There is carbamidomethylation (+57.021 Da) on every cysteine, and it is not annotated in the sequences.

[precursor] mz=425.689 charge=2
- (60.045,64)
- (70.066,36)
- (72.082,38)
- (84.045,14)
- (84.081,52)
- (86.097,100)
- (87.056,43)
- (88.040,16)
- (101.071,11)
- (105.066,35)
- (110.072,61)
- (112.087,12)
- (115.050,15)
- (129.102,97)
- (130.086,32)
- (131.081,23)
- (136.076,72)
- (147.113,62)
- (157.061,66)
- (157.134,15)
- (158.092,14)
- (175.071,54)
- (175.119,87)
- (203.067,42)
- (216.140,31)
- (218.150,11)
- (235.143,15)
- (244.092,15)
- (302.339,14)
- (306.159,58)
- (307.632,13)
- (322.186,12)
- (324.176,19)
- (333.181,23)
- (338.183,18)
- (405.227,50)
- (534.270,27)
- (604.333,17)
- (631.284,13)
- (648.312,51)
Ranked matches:
* SDNEVMR - 99%
Calculated monoisotopic mass: 849.3651 Da | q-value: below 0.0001 | Observed mass: 849.363 Da
Assigned peaks: 60.045 (a1) | 72.082 (Imm-V) | 84.045 (Imm-E-H2O) | 87.056 (Imm-N) | 88.040 (Imm-D) | 112.087 (Imm-R-NH3) | 158.092 (y1-NH3) | 175.071 (a2) | 175.119 (y1) | 203.067 (b2) | 306.159 (y2) | 405.227 (y3) | 534.270 (y4) | 631.284 (y5-NH3) | 648.312 (y5)

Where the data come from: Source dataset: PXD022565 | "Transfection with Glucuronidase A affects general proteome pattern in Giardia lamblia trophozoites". Organism: Giardia duodenalis assemblage B. Conditions of this sample: strain: WBC6; material: trophozoites; genotype: wild type (untransfected); medium: modified TYI-S-33. Proteins were proteolysed with trypsin. Tandem mass spectra were obtained on Q Exactive HF by means of HCD fragmentation.